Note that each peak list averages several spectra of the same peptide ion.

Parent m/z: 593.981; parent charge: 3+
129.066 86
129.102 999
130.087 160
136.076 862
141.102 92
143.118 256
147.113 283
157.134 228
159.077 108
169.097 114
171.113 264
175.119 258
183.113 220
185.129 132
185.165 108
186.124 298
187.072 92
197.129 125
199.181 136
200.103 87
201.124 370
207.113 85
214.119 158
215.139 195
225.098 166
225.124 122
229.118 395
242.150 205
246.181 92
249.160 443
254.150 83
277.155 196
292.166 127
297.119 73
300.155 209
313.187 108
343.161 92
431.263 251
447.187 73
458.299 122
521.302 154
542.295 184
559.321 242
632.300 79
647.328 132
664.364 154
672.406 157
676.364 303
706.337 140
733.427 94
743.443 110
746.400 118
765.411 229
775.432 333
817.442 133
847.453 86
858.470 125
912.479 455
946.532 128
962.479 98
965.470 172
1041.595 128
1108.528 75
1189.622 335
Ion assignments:
147.113	y1 +K
246.181	y2 +V
431.263	y4 +GQ
559.321	y5 +Q
672.406	y6 +L
743.443	y7 +A
858.470	y8 +D
1189.622	y11 +PAY
229.118	b2 +LD
300.155	b3 +A
1108.528	b10
129.102	y1-H2O
130.087	y1-NH3
542.295	y5-NH3
201.124	a2
313.187	int(ALQ)
447.187	int(PAYD)
136.076	imm. Y
Possible peptides:
1. LDAYKPAYDALQGQVK: 99%
Mods: none
Monoisotopic mass: 1778.9203 Da
Protein's organism: Escherichia coli
Order not shown by the fragments: L1-D2, Y4-K5, P6-Y8, G13-Q14

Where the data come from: The sample originates from Escherichia coli. Fragmentation used: HCD.